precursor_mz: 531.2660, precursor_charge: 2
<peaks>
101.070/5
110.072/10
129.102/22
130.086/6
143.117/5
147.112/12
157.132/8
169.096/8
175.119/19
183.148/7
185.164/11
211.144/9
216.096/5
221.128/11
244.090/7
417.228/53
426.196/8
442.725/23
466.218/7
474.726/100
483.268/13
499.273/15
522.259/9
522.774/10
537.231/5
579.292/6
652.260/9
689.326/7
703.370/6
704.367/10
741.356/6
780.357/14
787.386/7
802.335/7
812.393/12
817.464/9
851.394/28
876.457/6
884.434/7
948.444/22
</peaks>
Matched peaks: 147.11 = y1 +K | 537.23 = y4 +M(+15.99)QD | 652.26 = y5 +D | 780.36 = y6 +K | 851.39 = y7 +A | 426.20 = y7^2 | 948.44 = y8 +P | 474.73 = y8^2 | 211.14 = b2 +IP | 129.10 = y1-H2O | 130.09 = y1-NH3 | 442.73 = y8-CH4SO^2 | 183.15 = a2 | 522.26 = p-H2O^2 | 169.10 = int(PA) | 101.07 = imm. Q
Candidates, best first:
- IPAKDM(+15.99)QDK | 0.99
Chemical formula: C44H76N12O16S; Monoisotopic mass: 1060.5223 Da; Order not shown by the fragments: M6-D8

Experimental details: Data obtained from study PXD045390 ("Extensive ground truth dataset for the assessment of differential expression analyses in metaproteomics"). Protease for the digest: trypsin. Tandem mass spectra were obtained on Orbitrap Exploris 480 by means of HCD fragmentation.